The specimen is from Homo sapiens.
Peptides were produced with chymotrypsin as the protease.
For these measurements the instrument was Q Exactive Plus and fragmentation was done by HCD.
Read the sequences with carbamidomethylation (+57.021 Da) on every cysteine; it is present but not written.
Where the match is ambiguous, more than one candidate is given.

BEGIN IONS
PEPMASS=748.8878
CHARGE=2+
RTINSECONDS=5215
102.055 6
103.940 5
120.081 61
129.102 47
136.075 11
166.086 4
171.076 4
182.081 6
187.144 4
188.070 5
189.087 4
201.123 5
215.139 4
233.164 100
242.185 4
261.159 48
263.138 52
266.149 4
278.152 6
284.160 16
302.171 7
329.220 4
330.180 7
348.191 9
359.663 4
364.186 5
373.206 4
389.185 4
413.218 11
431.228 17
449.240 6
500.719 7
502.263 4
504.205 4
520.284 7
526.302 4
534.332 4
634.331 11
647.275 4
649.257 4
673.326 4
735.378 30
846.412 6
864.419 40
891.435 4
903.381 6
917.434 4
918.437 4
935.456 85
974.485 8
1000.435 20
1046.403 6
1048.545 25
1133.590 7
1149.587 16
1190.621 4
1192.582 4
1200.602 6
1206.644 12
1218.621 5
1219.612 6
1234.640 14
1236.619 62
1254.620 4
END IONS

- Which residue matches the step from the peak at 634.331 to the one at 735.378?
  Measured gap 101.047 versus residue mass 101.048: a match to threonine (T).

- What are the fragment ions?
  166.086 = y1 +F, 263.138 = y2 +P, 364.186 = y3 +T, 520.284 = y4 +R, 634.331 = y5 +N, 735.378 = y6 +T, 864.419 = y7 +E, 935.456 = y8 +A, 1048.545 = y9 +L, 1149.587 = y10 +T, 1236.619 = y11 +S, 261.159 = b2 +FI, 348.191 = b3 +S, 449.240 = b4 +T, 1133.590 = b10, 1234.640 = b11 +T, 846.412 = y7-H2O, 918.437 = y8-NH3, 330.180 = b3-H2O, 431.228 = b4-H2O, 233.164 = a2, 1206.644 = a11, 171.076 = internal-ST-H2O, 187.144 = internal-TL-CO, 189.087 = internal-ST, 201.123 = internal-IS, 215.139 = internal-TL, 284.160 = internal-IST-H2O, 302.171 = internal-IST, 373.206 = internal-STLA, 102.055 = imm(E), 120.081 = imm(F)

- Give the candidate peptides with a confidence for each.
  FISTLAETNRTPF
Match probability: 0.99
Close rivals: n/a

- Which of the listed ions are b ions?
  b2, b3, b4, b10 and b11.